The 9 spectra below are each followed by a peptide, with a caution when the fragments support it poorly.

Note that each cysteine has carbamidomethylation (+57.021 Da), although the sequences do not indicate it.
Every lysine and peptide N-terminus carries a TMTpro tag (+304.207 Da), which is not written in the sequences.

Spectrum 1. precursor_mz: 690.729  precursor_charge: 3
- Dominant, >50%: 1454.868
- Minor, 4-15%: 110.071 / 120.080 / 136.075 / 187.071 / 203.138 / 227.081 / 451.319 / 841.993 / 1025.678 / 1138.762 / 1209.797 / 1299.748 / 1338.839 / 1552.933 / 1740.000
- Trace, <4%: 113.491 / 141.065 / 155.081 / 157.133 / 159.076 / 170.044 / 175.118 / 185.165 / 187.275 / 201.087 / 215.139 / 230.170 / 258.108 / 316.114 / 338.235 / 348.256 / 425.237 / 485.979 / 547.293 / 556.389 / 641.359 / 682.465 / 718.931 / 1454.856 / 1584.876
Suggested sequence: AGRPLLIIAEDVEGEAL (prob. 0.85)
Elemental formula: C86[13C]7H157N21[15N]2O29; Monoisotopic mass: 2069.1693 Da; Explained intensity: 23%; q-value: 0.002; Precursor neutral mass: 2069.165 Da; Termini: one end was not made by the enzyme; Order not shown by the fragments: A1-I7, D11-V12, E13-E15, A16-L17
Peak labels:
203.138 y2
1025.678 b7
1138.762 b8
1209.797 b9
1338.839 b10
1552.933 b12
348.256 a1
258.108 internal GEA
316.114 internal AED

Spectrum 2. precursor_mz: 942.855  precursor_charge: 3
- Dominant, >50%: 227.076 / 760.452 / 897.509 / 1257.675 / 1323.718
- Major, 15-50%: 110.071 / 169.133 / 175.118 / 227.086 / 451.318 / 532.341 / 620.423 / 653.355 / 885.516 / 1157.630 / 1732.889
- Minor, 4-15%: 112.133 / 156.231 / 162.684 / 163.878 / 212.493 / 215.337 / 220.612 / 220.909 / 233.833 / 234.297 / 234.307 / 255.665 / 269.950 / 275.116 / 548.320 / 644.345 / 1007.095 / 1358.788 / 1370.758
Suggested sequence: VQVEHPVTEMITGVDIVQEQIR isolated at M+2 (prob. 0.90)
Elemental formula: C117[13C]7H207N31[15N]2O39S; Monoisotopic mass: 2823.5125 Da; Explained intensity: 48%; Precursor neutral mass: 2825.543 Da (M+2 peak); Order not shown by the fragments: V1-Q2, V3-E4, P6-E9, T12-D15, I16-I21
Peak labels:
175.118 y1
885.516 y7
1257.675 y11
1370.758 y12
532.341 b2
760.452 b4
897.509 b5
1323.718 b9
653.355 b9-H2O(2+)
110.071 imm H

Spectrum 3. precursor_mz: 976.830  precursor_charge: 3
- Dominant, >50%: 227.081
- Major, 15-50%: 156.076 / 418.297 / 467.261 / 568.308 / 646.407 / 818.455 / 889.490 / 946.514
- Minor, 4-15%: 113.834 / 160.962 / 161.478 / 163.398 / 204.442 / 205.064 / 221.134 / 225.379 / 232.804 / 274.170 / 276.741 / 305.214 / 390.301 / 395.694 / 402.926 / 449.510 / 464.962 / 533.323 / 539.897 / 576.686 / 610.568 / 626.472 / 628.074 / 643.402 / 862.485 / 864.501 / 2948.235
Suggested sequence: LLDGDAGPNTGGM(ox)GAYSPAPVVTPTLH (prob. 0.65) / LLDGDAGPNTGGMGAYSP(ox)APVVTPTLH (prob. 0.05) / LLDGDAGPNTGGMGAYSPAP(ox)VVTPTLH (prob. 0.05) / LLDGDAGP(ox)NTGGMGAYSPAPVVTPTLH (prob. 0.05)
Precursor neutral mass: 2927.468 Da
Peak labels for the first candidate:
156.076 y1
467.261 y4
568.308 y5
418.297 b1
646.407 b3
818.455 b5
889.490 b6
946.514 b7
390.301 a1
205.064 internal GM(ox)
305.214 intact tag

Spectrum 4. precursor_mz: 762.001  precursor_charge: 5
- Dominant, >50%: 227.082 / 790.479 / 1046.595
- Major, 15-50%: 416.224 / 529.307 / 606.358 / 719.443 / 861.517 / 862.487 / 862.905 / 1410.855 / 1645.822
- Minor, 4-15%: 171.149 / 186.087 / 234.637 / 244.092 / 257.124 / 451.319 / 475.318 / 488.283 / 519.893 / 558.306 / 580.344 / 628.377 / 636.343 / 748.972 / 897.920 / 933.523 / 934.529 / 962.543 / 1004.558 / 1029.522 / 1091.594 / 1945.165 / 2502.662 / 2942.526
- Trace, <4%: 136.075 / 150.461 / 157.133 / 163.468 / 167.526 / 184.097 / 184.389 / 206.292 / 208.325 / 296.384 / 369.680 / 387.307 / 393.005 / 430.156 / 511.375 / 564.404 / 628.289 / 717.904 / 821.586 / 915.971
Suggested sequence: AVMLAANAIIAGDAEIVVAGGQEN(deam)MSAAPHVLPGSR (prob. 0.40) / AVMLAANAIIAGDAEIVVAGGQENMSAAPHVLPGSR isolated at M+1 (prob. 0.30) / AVMLAANAIIAGDAEIVVAGGQ(deam)ENMSAAPHVLPGSR (prob. 0.20)
Precursor neutral mass: 3804.969 Da
Peak labels for the first candidate:
416.224 y4
529.307 y5
628.377 y6
862.487 y8
933.523 y9
1004.558 y10
1091.594 y11
475.318 b2
606.358 b3
719.443 b4
790.479 b5
861.517 b6
1046.595 b8
186.087 internal AN
244.092 internal AGD
257.124 internal AAN
430.156 internal GQEN(deam)

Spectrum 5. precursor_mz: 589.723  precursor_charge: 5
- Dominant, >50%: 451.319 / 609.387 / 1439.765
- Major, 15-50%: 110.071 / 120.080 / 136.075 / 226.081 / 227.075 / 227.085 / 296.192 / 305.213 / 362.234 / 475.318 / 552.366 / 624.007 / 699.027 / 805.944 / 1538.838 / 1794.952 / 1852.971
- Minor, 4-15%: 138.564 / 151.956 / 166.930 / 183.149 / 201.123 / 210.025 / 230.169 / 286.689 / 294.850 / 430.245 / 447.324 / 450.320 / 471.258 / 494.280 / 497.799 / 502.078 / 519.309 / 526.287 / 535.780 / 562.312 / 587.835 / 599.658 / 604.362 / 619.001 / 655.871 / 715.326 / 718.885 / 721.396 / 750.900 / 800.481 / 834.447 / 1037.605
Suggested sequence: GIPVEVHHHEVAGQGQNEIGTK (prob. 0.90)
Elemental formula: C116[13C]14H208N34[15N]4O39; Monoisotopic mass: 2943.5812 Da; Explained intensity: 49%; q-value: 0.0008; Precursor neutral mass: 2943.579 Da; Termini: one end was not made by the enzyme; Order not shown by the fragments: P3-E5, V6-H9, A12-Q14, G15-I19
Peak labels:
451.319 y1
552.366 y2
609.387 y3
362.234 b1
475.318 b2
800.481 b5
655.871 b9(2+)
1439.765 b10
1538.838 b11
1794.952 b14
296.192 y3-H2O(2+)
447.324 a2
110.071 imm H
305.213 intact tag

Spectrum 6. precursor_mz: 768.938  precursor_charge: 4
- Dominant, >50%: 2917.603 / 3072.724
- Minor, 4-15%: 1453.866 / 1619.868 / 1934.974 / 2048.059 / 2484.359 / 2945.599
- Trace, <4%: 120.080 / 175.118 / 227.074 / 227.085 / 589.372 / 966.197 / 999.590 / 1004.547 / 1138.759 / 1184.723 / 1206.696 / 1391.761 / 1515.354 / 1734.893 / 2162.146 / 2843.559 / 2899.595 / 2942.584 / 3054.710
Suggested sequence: AGRPLLIIAEDVEGEALATLVVNNIR and a sodium ion in place of a proton (+21.982 Da), position not fixed by the fragments (prob. 0.40)
Precursor neutral mass: 3071.723 Da
Peak labels:
175.118 y1
999.590 y9
1391.761 y13
1619.868 y15
1734.893 y16
1934.974 y18
2048.059 y19
2484.359 y23
589.372 b3
1138.759 b8
1453.866 b11
3072.724 parent

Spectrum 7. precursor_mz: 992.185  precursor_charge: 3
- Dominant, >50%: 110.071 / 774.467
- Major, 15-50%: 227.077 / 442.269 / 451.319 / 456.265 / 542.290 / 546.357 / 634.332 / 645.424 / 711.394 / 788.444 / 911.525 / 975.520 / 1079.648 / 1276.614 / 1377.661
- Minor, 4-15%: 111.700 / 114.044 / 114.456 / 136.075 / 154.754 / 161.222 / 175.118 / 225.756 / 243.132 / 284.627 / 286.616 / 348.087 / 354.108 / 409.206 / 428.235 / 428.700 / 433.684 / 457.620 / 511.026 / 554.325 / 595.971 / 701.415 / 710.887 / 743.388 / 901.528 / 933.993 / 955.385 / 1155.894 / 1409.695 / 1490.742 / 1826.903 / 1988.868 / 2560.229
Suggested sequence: LQVEHPVTEM(ox)ITGEDLVEW(diox)QLR (prob. 0.85)
Elemental formula: C124[13C]7H209N31[15N]2O43S; Monoisotopic mass: 2973.5078 Da; Explained intensity: 44%; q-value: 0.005; Precursor neutral mass: 2973.533 Da; Order not shown by the fragments: L1-Q2, P6-V7, T8-M10, G13-D15, L16-E18, W19-L21
Peak labels:
175.118 y1
634.332 y4
975.520 y7
1276.614 y10
1377.661 y11
1490.742 y12
546.357 b2
645.424 b3
774.467 b4
911.525 b5
456.265 b5(2+)
554.325 b7(2+)
110.071 imm H

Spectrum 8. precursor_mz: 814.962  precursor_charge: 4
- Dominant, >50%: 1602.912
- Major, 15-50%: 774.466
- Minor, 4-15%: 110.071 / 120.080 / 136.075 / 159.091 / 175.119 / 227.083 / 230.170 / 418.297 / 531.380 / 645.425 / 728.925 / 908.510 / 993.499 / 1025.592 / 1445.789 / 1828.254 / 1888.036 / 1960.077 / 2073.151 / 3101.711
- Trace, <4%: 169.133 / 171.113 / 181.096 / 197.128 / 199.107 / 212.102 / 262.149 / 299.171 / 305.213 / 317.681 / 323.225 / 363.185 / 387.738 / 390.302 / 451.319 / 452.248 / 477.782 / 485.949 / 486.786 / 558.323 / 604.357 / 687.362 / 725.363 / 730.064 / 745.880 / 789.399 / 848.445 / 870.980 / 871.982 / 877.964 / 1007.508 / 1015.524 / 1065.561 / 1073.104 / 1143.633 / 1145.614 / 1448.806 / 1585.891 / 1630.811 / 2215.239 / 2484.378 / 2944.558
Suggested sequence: IINEPTAAALAFGLDKN(deam)EKGDR (prob. 0.85)
Elemental formula: C126[13C]21H241N31[15N]6O44; Monoisotopic mass: 3255.8285 Da; Explained intensity: 25%; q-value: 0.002; Precursor neutral mass: 3255.819 Da; Order not shown by the fragments: P5-A11, G13-D15, K16-N17, E18-D21
Peak labels:
175.119 y1
908.510 y5
485.949 y7(3+)
870.980 y10(2+)
1888.036 y11
418.297 b1
531.380 b2
645.425 b3
774.466 b4
1025.592 b7-H2O
390.302 a1
120.080 imm F
305.213 intact tag

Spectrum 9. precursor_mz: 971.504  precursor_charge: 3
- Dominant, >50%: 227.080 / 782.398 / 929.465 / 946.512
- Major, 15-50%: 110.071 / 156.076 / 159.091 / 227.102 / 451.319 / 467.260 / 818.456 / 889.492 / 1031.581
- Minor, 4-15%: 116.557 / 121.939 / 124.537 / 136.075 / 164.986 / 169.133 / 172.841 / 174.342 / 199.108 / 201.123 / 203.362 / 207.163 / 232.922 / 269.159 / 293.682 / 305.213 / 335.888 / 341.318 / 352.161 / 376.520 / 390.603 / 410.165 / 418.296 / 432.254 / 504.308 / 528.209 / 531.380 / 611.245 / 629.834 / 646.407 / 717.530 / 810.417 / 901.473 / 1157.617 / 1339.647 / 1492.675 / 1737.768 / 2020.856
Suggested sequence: LLDGDAGPNTGGMGAYSPAPVVTPTLH (prob. 0.90)
Elemental formula: C122[13C]7H203N31[15N]2O41S; Monoisotopic mass: 2911.4710 Da; Explained intensity: 36%; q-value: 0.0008; Precursor neutral mass: 2911.490 Da; Termini: one end was not made by the enzyme; Order not shown by the fragments: G4-D5, P8-N9, T10-S17, P18-A19, P20-T23, P24-T25
Peak labels:
156.076 y1
269.159 y2
467.260 y4
432.254 y8(2+)
1031.581 y10
418.296 b1
531.380 b2
646.407 b3
818.456 b5
889.492 b6
946.512 b7
1157.617 b9
110.071 imm H
136.075 imm Y
305.213 intact tag

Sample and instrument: The enzyme used for digestion was trypsin. Instrument for these spectra: Orbitrap Exploris 480. Processing: isotope clusters collapsed and converted to charge 1; other peaks left as measured.